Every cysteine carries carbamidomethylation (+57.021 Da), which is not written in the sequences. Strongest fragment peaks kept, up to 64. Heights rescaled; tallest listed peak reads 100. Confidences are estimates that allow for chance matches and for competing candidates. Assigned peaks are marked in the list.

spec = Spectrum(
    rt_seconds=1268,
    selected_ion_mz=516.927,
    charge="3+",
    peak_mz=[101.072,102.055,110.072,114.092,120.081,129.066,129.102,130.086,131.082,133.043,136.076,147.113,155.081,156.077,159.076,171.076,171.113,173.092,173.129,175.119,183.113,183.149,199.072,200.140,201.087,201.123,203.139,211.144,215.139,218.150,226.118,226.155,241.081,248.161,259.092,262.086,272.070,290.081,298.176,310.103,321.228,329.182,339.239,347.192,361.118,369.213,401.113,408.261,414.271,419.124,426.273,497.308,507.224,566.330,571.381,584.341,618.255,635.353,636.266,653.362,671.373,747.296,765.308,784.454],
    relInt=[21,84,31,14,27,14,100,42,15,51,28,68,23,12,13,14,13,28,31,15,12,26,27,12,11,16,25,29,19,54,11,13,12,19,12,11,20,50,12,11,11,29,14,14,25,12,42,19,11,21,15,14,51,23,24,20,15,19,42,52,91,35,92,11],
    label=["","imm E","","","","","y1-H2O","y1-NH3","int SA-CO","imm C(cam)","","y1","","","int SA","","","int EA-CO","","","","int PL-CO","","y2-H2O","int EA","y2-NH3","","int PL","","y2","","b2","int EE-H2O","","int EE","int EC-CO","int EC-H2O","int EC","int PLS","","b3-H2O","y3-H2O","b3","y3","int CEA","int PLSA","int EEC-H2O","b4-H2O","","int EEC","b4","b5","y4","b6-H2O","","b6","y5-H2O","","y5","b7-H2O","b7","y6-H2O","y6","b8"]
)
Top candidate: KPLSASSIEECEAK
Confidence in the match: high
Molecular formula: C64H109N17O25S
Share of listed intensity explained: 76%
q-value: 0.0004
Taxon: Equus caballus
Neutral mass: 1547.759 Da

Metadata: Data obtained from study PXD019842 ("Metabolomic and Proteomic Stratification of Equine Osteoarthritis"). Organism of origin: Equus caballus. Experimental condition: material: synovial fluid; extract: ProteoMiner depleted. Enzymatic digestion was performed using trypsin. Instrument | Q Exactive.